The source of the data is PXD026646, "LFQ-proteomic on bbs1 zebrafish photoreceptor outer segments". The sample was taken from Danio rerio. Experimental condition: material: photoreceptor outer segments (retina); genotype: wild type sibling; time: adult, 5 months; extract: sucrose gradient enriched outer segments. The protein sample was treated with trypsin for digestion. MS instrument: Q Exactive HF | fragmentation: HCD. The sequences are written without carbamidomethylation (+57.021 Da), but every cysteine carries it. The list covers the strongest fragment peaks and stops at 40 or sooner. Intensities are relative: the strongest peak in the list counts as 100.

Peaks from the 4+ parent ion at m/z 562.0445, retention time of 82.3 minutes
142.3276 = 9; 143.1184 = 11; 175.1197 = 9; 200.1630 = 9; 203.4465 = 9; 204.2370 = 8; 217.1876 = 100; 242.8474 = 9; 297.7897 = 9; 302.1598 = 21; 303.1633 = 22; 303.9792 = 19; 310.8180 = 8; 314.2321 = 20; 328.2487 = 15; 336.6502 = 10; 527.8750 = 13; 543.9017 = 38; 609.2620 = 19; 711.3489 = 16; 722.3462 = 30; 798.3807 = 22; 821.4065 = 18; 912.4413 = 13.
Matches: {"VDHGAEIVIETLGLSGGTSPHR": "90%"}
Theoretical neutral mass: 2244.1499 Da | Explained intensity: 25% | Bond coverage: 6 of 21 | Protein: Microtubule-associated protein (map2, A0A8M3AW90) | Residues: 1686-1707 | Residues the ladder does not order: V1-E6, I9-L14, G16-H21
Peaks accounted for: {"y1": 175.12, "y7": 711.35, "y8": 798.38, "b6": 609.26, "b7": 722.35, "b8": 821.41}